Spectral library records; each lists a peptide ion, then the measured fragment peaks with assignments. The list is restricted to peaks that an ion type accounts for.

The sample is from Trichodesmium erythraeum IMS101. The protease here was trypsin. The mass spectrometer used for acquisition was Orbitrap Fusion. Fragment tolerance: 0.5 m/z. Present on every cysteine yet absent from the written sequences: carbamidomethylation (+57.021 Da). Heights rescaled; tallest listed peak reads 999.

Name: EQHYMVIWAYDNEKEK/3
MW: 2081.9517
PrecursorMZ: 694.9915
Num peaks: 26
129.16 141 y1-H2O
136.10 190 immonium Y
159.11 999 immonium W
240.13 118 b2-H2O
258.13 148 b2 or y2-H2O
377.12 189 b3-H2O
395.13 271 b3
404.26 192 y3
533.26 113 y4
540.18 256 b4-H2O
558.22 326 b4
647.31 272 y5
671.23 307 b5-H2O
745.33 127 y6-NH3
760.32 156 a6
762.29 450 y6
770.28 408 b6-H2O
788.28 729 b6
789.28 271 b6+i
901.41 440 b7
902.32 228 b7+i
925.38 652 y7
926.40 278 y7+i
996.42 437 y8
1182.49 368 y9
1183.47 133 y9+i
Est. probability: 99%